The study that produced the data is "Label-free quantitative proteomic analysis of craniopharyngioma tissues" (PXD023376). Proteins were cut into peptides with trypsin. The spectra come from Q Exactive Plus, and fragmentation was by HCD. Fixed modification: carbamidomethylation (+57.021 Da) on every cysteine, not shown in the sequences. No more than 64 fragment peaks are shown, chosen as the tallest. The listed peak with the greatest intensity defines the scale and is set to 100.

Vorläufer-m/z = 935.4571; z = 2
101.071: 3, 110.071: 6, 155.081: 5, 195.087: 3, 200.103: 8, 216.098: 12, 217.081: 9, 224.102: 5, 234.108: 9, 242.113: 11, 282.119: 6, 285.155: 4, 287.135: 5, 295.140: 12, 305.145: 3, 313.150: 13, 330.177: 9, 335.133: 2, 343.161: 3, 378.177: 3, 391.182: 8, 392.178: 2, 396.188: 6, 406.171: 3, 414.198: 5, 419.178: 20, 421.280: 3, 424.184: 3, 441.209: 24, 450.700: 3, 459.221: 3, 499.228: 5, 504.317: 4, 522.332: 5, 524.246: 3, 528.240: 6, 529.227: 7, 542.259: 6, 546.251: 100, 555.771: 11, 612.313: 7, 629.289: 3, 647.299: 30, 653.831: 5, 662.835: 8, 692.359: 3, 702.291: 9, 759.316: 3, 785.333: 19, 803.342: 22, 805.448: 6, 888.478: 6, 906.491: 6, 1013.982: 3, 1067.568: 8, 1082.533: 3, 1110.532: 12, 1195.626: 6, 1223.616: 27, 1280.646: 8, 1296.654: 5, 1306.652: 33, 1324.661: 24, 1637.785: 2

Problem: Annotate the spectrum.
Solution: immonium Q = 101.071 | immonium H = 110.071 | int(PG) = 155.081 | int(GH) = 195.087 | int(AQ) = 200.103 | y2-H2O = 216.098 | y2-NH3 = 217.081 | int(PGS-H2O) = 224.102 | y2 = 234.108 | int(PGS) = 242.113 | b3 = 282.119 | y3-H2O = 287.135 | y3 = 305.145 | int(PGSA) = 313.150 | int(TPGS) = 343.161 | a4 = 391.182 | y4 = 392.178 | b4 = 419.178 | int(PPLI) = 421.280 | int(PGSAQ) = 441.209 | b9++ = 450.700 | b10++ = 499.228 | y6-H2O = 528.240 | y6-NH3 = 529.227 | y6 = 546.251 | b11++ = 555.771 | b12++ = 612.313 | y7-H2O = 629.289 | y7 = 647.299 | b13-H2O++ = 653.831 | b13++ = 662.835 | b7 = 702.291 | b8-H2O = 785.333 | b8 = 803.342 | y11 = 1067.568 | a11 = 1082.533 | b11 = 1110.532 | a12 = 1195.626 | b12 = 1223.616 | y13-NH3 = 1280.646 | b13-H2O = 1306.652 | b13 = 1324.661

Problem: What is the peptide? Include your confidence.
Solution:
- SGHHPGETPPLITPGSAQS - 99%

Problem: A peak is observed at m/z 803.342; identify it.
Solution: It is b8 at m/z 803.342: the first 8 residues (SGHHPGET), charge 1+.